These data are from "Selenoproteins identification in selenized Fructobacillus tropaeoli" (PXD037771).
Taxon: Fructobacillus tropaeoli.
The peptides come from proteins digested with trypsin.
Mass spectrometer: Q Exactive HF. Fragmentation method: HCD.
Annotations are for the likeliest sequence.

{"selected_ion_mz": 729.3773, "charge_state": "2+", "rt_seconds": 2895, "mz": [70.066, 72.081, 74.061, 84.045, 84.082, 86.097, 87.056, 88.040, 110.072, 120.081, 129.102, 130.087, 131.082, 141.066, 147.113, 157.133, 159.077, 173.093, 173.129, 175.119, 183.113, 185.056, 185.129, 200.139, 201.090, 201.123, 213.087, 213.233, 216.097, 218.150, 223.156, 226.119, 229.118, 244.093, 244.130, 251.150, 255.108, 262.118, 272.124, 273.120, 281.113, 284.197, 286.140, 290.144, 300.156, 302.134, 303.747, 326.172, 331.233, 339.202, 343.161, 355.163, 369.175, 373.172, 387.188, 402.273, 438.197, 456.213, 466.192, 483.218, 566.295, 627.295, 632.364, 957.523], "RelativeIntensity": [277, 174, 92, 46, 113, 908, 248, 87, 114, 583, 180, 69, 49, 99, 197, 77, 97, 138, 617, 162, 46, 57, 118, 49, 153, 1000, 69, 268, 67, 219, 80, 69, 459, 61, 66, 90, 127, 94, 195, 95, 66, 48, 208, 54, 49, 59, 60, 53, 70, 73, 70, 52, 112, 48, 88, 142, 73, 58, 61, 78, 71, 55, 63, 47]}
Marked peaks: 147.113 y1 +K, 218.150 y2 +A, 331.233 y3 +I, 402.273 y4 +A, 632.364 y6 +TE, 957.523 y9 +PDL, 229.118 b2 +DL, 286.140 b3 +G, 387.188 b4 +T, 129.102 y1-H2O, 130.087 y1-NH3, 200.139 y2-H2O, 369.175 b4-H2O, 483.218 b5-H2O, 88.040 a1, 201.123 a2, 131.082 int(GT-CO), 141.066 int(GT-H2O), 157.133 int(AI-CO), 159.077 int(GT), 185.129 int(AI), 213.087 int(PD), 216.097 int(TN), 255.108 int(GTN-H2O), 273.120 int(GTN), 302.134 int(TEA), 326.172 int(PDL), 627.295 int(PDLTEA), 70.066 P immonium, 74.061 T immonium, 84.045 E-H2O immonium, 84.082 K-NH3 immonium, 86.097 L/I immonium, 87.056 N immonium
Candidate: DLGTNPDLTEAIAK (prob. 99%)
Modified residues: none | Calculated monoisotopic mass: 1456.7409 Da | Matched intensity: 60% | Backbone bonds with an ion: 9 of 13 | Precursor neutral mass: 1456.740 Da